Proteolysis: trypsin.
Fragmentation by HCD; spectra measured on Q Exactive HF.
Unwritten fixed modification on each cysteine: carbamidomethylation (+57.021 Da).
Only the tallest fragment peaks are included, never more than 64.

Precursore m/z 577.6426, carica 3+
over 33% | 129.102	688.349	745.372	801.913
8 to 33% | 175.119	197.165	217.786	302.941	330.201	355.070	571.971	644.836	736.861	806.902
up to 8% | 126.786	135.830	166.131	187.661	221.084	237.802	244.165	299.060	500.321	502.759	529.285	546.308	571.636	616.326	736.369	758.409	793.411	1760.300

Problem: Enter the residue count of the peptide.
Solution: The peptide has 17 residues.

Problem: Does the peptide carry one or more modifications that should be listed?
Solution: Negative.

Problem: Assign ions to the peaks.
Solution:
175.119 → y1
330.201 → y6++
502.759 → y9++
529.285 → y5-NH3
546.308 → y5
571.636 → parent-H2O+++
571.971 → parent-NH3+++
616.326 → y12++
644.836 → y13++
688.349 → y14++
736.369 → y15-H2O++
736.861 → y15-NH3++
745.372 → y15++
801.913 → y16++

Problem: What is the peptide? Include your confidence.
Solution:
- KLNSGGGLSEELGSARR [99%]

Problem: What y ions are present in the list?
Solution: y1, y5, y6, y9, y12, y13, y14, y15 and y16.

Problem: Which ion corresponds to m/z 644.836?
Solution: Ion y13++ is the peak at m/z 644.836: the last 13 residues (GGGLSEELGSARR), charge 2+.

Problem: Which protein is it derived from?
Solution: Histone-lysine N-methyltransferase EHMT2 (EHMT2, Q96KQ7), residues 229 to 245.